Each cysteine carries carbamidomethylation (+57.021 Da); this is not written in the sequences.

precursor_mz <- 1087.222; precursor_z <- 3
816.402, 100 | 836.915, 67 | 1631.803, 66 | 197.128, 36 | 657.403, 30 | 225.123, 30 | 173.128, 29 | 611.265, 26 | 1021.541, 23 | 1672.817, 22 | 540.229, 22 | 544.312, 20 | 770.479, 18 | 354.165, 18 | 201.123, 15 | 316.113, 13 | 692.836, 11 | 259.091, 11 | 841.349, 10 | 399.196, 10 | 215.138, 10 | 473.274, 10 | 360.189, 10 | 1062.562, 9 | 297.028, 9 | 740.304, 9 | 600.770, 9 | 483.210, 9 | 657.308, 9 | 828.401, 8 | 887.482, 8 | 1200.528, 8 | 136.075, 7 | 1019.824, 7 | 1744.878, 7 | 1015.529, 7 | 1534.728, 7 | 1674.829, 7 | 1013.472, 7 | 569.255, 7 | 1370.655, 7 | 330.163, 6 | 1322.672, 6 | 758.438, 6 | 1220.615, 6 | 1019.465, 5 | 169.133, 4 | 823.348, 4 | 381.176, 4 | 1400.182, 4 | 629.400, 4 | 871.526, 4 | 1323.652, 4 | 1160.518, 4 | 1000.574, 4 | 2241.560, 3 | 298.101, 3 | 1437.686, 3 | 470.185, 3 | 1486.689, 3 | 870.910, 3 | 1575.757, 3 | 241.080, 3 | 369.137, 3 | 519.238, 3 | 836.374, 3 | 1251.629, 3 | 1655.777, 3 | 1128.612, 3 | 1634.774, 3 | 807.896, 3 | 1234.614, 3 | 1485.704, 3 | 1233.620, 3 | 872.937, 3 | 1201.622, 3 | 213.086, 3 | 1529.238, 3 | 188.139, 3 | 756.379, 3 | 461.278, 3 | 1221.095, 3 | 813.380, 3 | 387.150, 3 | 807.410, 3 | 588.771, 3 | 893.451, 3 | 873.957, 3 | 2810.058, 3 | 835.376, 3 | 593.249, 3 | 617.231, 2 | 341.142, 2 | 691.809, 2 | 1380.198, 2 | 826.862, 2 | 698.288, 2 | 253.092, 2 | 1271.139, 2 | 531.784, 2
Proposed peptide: [Acetyl]-TVEEGAETPVYLALLPPDATEPQGQLVHDK (prob. 0.90)
PTMs: acetylation on the N-terminus
Matched intensity: 55%
Source protein: Carbonyl reductase [NADPH] 3 (CBR3, O75828)
Organism: Homo sapiens
Measured neutral mass: 3258.644 Da
Order not shown by the fragments: T1-E4, G5-L14, T20-E21, P22-V27, H28-K30
Ion assignments: 816.402 = y15(2+); 1631.803 = y15; 197.128 = internal PV; 225.123 = b2-18; 611.265 = b6-18; 1021.541 = y9; 540.229 = b5-18; 544.312 = internal PVYLA; 354.165 = b3-18; 316.113 = internal EEG; 259.091 = internal EE; 841.349 = b8-18; 399.196 = y3; 215.138 = a2; 473.274 = internal PVYL; 360.189 = internal PVY; 740.304 = b7-18; 483.210 = b4-18; 1200.528 = b11-18; 136.075 = immonium Y; 1744.878 = y16; 1534.728 = y14; 1322.672 = y12; 169.133 = internal PV-28; 381.176 = internal PPDA; 298.101 = internal EEG-18; 1437.686 = y13; 241.080 = internal EE-18; 1251.629 = y11; 807.896 = y15-17(2+); 1234.614 = y11-17; 1233.620 = y11-18; 872.937 = y16(2+); 213.086 = internal PD; 387.150 = internal EEGA; 807.410 = y15-18(2+); 1380.198 = y26(2+); 253.092 = internal HD

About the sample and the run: Sample source (organism): Homo sapiens. Protease for the digest: trypsin. Fragmented using HCD.